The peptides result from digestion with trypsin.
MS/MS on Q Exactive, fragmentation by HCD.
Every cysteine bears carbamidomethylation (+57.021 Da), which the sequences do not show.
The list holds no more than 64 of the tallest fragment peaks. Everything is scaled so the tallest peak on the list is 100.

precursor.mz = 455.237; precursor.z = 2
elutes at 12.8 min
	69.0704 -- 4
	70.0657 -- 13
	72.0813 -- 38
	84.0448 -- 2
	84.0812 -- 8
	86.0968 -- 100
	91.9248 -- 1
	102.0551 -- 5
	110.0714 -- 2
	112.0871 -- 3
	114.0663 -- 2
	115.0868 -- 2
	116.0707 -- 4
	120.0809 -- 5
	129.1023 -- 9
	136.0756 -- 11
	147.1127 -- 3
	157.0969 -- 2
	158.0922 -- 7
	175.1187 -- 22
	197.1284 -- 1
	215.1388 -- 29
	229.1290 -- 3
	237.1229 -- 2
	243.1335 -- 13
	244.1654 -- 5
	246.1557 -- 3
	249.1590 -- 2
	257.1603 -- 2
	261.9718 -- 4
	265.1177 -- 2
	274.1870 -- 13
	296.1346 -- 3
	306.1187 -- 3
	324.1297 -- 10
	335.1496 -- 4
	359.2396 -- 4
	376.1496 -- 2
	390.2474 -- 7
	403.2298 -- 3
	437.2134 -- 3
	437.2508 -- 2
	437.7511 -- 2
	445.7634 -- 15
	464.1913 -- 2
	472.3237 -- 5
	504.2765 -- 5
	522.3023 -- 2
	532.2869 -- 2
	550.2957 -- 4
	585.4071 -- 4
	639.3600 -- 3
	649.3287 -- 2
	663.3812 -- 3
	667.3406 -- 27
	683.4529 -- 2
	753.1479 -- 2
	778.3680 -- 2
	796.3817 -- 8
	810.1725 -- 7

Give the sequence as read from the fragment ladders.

Precursor (2+) at m/z 455.237: neutral mass 908.459 Da.

y series, read from the C-terminus, beginning at water plus a proton (19.018):
y1 175.1187: +156.1009 = R
y2 274.1870: +99.0683 = V
y3 403.2298: +129.0428 = E
y4 504.2765: +101.0467 = T
y5 667.3406: +163.0641 = Y
y6 796.3817: +129.0411 = E
MH+ minus the last y ion: 113.09 = L/I

IEYTEVR matches; calculated mass 908.460 Da. The steps do not tell L from I, so the letters chosen there are not shown by the ladders.

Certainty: 99%
Peak labels:
175.1187,y1
274.1870,y2
403.2298,y3
504.2765,y4
667.3406,y5
796.3817,y6
243.1335,b2
158.0922,y1-NH3
257.1603,y2-NH3
649.3287,y5-H2O
778.3680,y6-H2O
215.1388,a2
237.1229,internal YT-CO
265.1177,internal YT
72.0813,immonium V
84.0448,immonium E-H2O
86.0968,immonium L/I
102.0551,immonium E
112.0871,immonium R-NH3
136.0756,immonium Y